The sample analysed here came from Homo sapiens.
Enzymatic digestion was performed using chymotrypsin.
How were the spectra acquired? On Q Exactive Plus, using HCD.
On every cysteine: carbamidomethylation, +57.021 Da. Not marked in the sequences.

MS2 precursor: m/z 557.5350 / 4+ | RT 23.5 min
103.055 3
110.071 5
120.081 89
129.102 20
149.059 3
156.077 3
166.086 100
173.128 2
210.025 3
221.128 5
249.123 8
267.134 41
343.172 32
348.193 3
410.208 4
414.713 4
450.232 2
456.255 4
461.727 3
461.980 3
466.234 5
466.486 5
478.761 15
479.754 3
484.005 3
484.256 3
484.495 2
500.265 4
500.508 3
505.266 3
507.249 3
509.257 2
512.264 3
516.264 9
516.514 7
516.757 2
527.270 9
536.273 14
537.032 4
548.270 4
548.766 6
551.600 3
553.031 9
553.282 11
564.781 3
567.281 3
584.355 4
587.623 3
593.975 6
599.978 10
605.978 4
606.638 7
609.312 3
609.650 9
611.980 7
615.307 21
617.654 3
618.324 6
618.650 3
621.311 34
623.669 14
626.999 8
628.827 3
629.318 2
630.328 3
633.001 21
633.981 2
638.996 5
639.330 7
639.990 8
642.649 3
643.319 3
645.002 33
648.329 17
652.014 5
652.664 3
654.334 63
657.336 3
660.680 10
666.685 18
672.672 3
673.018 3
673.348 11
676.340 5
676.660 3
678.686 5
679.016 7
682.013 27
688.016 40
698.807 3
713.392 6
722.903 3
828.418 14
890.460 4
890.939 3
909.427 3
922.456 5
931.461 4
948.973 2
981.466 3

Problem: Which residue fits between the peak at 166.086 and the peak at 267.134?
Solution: The spacing of 101.048 matches threonine (T), whose residue mass is 101.048.

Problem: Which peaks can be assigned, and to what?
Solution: y1 166.09 | imm(F) 120.08 | b18^3 654.33 | y2 267.13 | b19^3 688.02 | b17^3 621.31 | b3 343.17 | b8^2 478.76 | b9^2 536.27 | b7 828.42 | precursor-NH3^4 553.28 | precursor-H2O^4 553.03 | b9-H2O^2 527.27 | y2-H2O 249.12 | b6 713.39 | b17-H2O^2 922.46 | b7^2 414.71 | b5 584.36 | b17^2 931.46 | b4 456.26 | b16^3 587.62 | b11^2 628.83 | y3-H2O 348.19 | b10^2 564.78

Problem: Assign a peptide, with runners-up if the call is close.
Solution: RADIKEDKDGKSRGM[Oxidation]GTVTF
Assignment confidence: 99%
Other candidates: none close

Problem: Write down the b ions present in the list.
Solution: b3, b4, b5, b6, b7, b8, b9, b10, b11, b16, b17, b18 and b19.

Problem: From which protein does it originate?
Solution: Myelin expression factor 2 (MYEF2, Q9P2K5), residues 261 to 280.